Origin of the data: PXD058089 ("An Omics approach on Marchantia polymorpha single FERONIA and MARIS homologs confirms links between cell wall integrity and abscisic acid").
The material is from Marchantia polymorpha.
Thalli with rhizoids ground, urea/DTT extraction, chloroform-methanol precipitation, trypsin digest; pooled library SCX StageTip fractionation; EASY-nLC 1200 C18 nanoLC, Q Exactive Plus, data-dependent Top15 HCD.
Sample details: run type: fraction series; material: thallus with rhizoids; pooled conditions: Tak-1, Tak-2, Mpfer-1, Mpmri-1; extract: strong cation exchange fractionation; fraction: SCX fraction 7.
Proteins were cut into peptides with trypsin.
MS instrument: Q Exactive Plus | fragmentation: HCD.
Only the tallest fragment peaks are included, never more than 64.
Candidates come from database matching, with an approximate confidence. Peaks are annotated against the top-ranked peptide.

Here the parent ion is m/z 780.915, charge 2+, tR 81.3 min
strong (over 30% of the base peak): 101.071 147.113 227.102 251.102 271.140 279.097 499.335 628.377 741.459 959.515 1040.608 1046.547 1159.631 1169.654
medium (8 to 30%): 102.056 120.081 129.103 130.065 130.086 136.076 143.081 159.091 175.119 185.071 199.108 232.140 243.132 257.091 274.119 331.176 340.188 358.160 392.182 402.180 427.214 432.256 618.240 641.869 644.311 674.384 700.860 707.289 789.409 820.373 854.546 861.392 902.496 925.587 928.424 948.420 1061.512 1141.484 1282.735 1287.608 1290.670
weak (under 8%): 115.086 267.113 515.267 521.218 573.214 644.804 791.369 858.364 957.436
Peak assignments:
147.11: y1+
499.34: y4+
628.38: y5+
741.46: y6+
854.55: y7+
925.59: y8+
1040.61: y9+
1169.65: y10+
1282.74: y11+
641.87: y11++
279.10: b2+
392.18: b3+
707.29: b6+
820.37: b7+
129.10: y1-H2O+
130.09: y1-NH3+
618.24: b5-H2O+
251.10: a2+
340.19: LEP internal
358.16: LED internal
102.06: Imm-E
136.08: Imm-Y
Match: DYLEDALLEPVRK
Chance of being right: 0.99
Competing matches: none
PTMs: none | Calculated monoisotopic mass: 1559.8195 Da | Share of listed intensity explained: 41% | Cleavages seen: 9 of 12 | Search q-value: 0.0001 | Precursor neutral mass: 1559.815 Da | Order not shown by the fragments: D1-Y2, P10-R12